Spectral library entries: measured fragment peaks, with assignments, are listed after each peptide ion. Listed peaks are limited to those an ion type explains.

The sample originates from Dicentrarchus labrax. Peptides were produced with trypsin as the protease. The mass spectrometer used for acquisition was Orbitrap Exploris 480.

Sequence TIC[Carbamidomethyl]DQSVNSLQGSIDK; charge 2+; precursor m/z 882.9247
129.102 / 10 [y1-H2O]
130.086 / 6 [y1-NH3]
133.043 / 47 [imm(C(cam))]
147.113 / 15 [y1]
187.144 / 100 [a2]
215.139 / 24 [b2]
244.094 / 5 [internal DQ]
262.140 / 21 [y2]
276.065 / 29 [internal C[Carbamidomethyl]D]
375.169 / 10 [b3]
375.225 / 8 [y3]
404.123 / 28 [internal C[Carbamidomethyl]DQ]
462.256 / 9 [y4]
490.199 / 6 [b4]
491.154 / 9 [internal C[Carbamidomethyl]DQS]
519.277 / 45 [y5]
629.330 / 8 [y6-H2O]
630.312 / 12 [y6-NH3]
647.337 / 24 [y6]
760.426 / 14 [y7]
767.350 / 7 [y14-NH3(2+)]
787.328 / 5 [b7-NH3]
847.453 / 24 [y8]
944.476 / 10 [y9-NH3]
961.496 / 68 [y9]
1060.565 / 31 [y10]
1147.597 / 53 [y11]
1258.627 / 15 [y12-NH3]
1275.657 / 14 [y12]
1373.664 / 5 [y13-NH3]
1390.684 / 29 [y13]
1533.687 / 6 [y14-NH3]
1550.712 / 33 [y14]
Assignment confidence: 0.99

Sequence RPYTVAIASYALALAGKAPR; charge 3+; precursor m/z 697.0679
136.076 / 100 [imm(Y)]
157.134 / 14 [internal AI-CO]
175.119 / 11 [y1]
185.129 / 9 [internal AI]
200.139 / 9 [internal KA]
201.123 / 15 [internal TV]
343.208 / 11 [y3]
356.727 / 9 [y7(2+)]
392.247 / 11 [y8(2+)]
401.235 / 11 [b7(2+)]
436.754 / 12 [b8(2+)]
448.789 / 8 [y9(2+)]
480.271 / 9 [b9(2+)]
552.796 / 28 [b10-H2O(2+)]
597.320 / 34 [b11(2+)]
599.363 / 50 [y6]
653.865 / 8 [b12(2+)]
688.380 / 21 [b6]
712.449 / 41 [y7]
783.485 / 55 [y8]
801.464 / 16 [b7]
872.502 / 15 [b8]
896.575 / 30 [y9]
941.519 / 28 [b9-H2O]
959.534 / 25 [b9]
967.616 / 19 [y10]
1122.591 / 11 [b10]
1193.633 / 32 [b11]
Assignment confidence: 0.99